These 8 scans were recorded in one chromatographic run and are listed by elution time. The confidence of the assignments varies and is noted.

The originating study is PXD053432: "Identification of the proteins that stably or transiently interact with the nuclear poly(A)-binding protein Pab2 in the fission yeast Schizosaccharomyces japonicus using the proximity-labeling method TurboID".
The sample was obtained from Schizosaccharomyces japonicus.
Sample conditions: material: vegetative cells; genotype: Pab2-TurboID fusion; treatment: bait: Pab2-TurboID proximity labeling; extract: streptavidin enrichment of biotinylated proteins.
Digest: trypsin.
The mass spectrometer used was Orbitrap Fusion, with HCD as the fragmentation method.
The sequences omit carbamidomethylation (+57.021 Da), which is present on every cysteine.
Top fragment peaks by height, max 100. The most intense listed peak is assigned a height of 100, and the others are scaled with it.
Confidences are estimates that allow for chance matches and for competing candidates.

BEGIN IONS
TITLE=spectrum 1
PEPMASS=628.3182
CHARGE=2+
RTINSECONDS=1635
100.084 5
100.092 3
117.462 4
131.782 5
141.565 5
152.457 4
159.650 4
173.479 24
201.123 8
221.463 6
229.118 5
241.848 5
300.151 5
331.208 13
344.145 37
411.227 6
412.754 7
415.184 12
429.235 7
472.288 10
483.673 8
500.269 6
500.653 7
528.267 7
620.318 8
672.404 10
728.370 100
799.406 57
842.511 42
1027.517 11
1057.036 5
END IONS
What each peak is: {"y3 +GVR": 331.208, "y7": 728.370, "y8 +A": 799.406, "y10 +DI": 1027.517, "b2 +LD": 229.118, "b3 +D": 344.145, "b5 +IA": 528.267, "a2": 201.123, "a5": 500.269, "DDIA internal": 415.184}
Likeliest peptide: LDDIAPNADGVR (prob. 90%)

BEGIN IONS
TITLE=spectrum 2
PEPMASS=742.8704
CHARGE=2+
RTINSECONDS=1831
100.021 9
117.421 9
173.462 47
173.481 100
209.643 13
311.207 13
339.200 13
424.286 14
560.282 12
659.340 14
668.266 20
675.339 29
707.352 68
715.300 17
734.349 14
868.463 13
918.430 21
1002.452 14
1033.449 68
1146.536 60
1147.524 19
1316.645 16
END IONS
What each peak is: {"y6": 675.339, "y8 +QD": 918.430, "y9 +D": 1033.449, "y10 +L": 1146.536, "y12 +GI": 1316.645, "y13++ +P": 707.352, "b4": 339.200, "a4": 311.207, "p-NH3++": 734.349}
Likeliest peptide: APGILDQDGNEVTR (prob. 90%)

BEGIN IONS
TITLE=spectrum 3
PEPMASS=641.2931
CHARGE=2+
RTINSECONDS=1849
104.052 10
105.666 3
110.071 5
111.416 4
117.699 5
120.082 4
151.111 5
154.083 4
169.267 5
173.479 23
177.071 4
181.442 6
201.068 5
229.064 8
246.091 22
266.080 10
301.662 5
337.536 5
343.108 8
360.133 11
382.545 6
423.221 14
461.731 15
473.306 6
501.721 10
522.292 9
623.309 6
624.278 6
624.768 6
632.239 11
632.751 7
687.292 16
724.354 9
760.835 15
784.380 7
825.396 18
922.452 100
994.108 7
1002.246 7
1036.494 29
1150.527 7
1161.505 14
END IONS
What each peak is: {"y3 +FEK": 423.221, "y4 +V": 522.292, "y6 +SD": 724.354, "y7 +T": 825.396, "y8 +P": 922.452, "y8++": 461.731, "y9 +N": 1036.494, "y10 +N": 1150.527, "b2 +MN": 246.091, "b3 +N": 360.133, "b2-NH3": 229.064, "b3-NH3": 343.108, "immonium M": 104.052, "immonium F": 120.082}
Likeliest peptide: MNNPTSDVFEK (prob. 99%)

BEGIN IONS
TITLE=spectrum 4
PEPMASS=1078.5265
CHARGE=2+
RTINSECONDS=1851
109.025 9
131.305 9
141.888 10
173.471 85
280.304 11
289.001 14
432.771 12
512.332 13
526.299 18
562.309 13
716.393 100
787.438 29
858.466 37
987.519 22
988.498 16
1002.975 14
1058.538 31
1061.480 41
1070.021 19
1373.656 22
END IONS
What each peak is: {"y8": 716.393, "y9 +A": 787.438, "y10 +A": 858.466, "y11 +E": 987.519, "y12 +A": 1058.538, "b5": 526.299, "p-NH3++": 1070.021}
Likeliest peptide: LNLNAEEGEQAEAAPAASTAAK (prob. 90%)

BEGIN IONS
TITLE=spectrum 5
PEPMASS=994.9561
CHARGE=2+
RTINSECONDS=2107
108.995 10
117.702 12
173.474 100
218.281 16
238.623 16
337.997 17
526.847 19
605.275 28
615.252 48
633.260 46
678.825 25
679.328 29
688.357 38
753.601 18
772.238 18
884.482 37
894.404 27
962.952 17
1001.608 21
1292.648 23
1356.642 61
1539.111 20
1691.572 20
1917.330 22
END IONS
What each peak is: {"y6": 688.357, "y8 +PV": 884.482, "y13": 1356.642, "y13++": 678.825, "y18++": 894.404, "b8": 633.260, "y13-CH4SO": 1292.648, "b8-H2O": 615.252, "p-CH4SO++": 962.952, "y13++ isotope": 679.328}
Likeliest peptide: SGGPGGGYPGGNM(ox)PVWAQGAR (prob. 60%)

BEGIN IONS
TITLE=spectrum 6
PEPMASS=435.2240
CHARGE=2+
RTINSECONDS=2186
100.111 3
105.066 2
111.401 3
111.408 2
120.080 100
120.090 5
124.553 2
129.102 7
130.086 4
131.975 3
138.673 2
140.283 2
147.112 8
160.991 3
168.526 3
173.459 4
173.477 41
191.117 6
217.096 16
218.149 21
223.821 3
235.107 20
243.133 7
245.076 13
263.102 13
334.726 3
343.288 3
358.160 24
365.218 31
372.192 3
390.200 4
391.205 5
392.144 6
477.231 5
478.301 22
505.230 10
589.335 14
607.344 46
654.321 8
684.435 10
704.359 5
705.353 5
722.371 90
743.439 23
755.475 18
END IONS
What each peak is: {"y1 +K": 147.112, "y2 +A": 218.149, "y3 +F": 365.218, "y4 +L": 478.301, "y5 +E": 607.344, "y6 +D": 722.371, "b2 +FD": 263.102, "b3 +E": 392.144, "b4 +L": 505.230, "y1-H2O": 129.102, "y1-NH3": 130.086, "y5-H2O": 589.335, "y6-H2O": 704.359, "a2": 235.107, "a4": 477.231, "EL internal": 243.133, "DE internal": 245.076, "DEL internal": 358.160, "ELF-H2O internal": 372.192, "ELF internal": 390.200, "immonium F": 120.080}
Likeliest peptide: FDELFAK (prob. 99%)

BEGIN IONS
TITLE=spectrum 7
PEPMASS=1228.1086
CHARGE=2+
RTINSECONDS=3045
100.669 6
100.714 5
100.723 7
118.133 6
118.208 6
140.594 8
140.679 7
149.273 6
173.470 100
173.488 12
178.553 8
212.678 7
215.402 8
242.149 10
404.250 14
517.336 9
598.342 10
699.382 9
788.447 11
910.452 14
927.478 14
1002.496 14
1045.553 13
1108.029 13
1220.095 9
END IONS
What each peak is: {"y4": 404.250, "y5 +L": 517.336, "y8 +EAA": 788.447, "y10 +QE": 1045.553, "b2 +LQ": 242.149, "b5 +LGW": 598.342, "b6 +T": 699.382, "b8 +NN": 927.478, "b8-NH3": 910.452}
Likeliest peptide: LQLGWTNNPEQEQEEAALSAVK (prob. 90%)

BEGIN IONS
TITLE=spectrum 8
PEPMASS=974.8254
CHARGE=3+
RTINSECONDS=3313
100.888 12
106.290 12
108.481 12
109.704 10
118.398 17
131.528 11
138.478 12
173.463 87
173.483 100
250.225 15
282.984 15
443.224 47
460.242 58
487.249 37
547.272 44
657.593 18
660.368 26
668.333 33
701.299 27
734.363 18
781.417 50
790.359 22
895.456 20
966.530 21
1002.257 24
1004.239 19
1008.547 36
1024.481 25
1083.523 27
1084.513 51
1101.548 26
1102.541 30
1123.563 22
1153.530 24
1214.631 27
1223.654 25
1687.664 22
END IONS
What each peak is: {"y4": 460.242, "y5 +S": 547.272, "y6 +L": 660.368, "y9++ +PTD": 487.249, "y10 +Q": 1101.548, "y11 +L": 1214.631, "b4": 443.224, "b6 +PQ": 668.333, "b7 +L": 781.417, "b8 +N": 895.456, "b9 +I": 1008.547, "b10 +D": 1123.563, "y10-H2O": 1083.523, "y10-NH3": 1084.513}
Likeliest peptide: ISNQPQLNIDVDEELLQPTDLSPESK (prob. 90%)